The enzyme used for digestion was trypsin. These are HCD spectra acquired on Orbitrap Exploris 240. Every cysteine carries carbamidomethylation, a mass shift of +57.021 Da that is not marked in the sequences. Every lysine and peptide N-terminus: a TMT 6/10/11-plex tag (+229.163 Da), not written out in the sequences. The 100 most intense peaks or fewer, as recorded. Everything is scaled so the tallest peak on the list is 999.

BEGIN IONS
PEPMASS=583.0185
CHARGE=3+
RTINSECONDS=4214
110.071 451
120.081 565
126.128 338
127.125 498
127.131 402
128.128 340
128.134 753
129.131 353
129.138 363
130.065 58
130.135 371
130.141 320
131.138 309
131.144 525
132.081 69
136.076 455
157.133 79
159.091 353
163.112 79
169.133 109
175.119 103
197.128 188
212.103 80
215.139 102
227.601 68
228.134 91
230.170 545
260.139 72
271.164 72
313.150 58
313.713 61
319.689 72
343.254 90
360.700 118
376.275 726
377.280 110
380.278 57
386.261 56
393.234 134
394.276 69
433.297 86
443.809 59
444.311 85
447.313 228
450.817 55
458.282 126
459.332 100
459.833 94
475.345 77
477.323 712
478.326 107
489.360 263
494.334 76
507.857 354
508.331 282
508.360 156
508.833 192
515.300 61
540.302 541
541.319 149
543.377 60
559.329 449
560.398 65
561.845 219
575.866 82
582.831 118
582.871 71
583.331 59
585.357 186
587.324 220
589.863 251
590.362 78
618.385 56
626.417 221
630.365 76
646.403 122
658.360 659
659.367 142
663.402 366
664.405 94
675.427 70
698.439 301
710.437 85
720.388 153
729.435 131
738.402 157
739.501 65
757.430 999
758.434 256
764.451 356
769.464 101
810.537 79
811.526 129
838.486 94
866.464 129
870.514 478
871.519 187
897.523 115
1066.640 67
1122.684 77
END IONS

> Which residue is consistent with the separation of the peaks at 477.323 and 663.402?
With a residue mass of 186.079, tryptophan (W) matches the gap of 186.079.

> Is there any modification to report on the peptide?
None.

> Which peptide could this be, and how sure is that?
#1 IDEAVLITWTK (99%)

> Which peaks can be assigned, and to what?
y1 (376.275) | y2 (477.323) | y3 (663.402) | y4 (764.451) | b1 (343.254) | b2 (458.282) | b3 (587.324) | b4 (658.360) | b5 (757.430) | b6 (870.514) | b8-H2O (1066.640) | a3 (559.329) | a4 (630.365) | a5 (729.435) | imm. W (159.091) | whole tag (230.170) | tag reporter (126.128) | tag reporter (127.125) | tag reporter (127.131) | tag reporter (128.128) | tag reporter (128.134) | tag reporter (129.131) | tag reporter (129.138) | tag reporter (130.135) | tag reporter (130.141) | tag reporter (131.138) | tag reporter (131.144) | y1 iso1 (377.280) | y2 iso1 (478.326) | b4 iso1 (659.367) | y3 iso1 (664.405) | b5 iso1 (758.434) | b6 iso1 (871.519)
Likely interfering peptide: GAVGALLVYDIAK/3 at m/z 583.36, with y2 (447.313) | y3 (560.398) | b5 (585.357) | y4 (675.427) | b6 (698.439) | b7 (811.526) | y5 (838.486)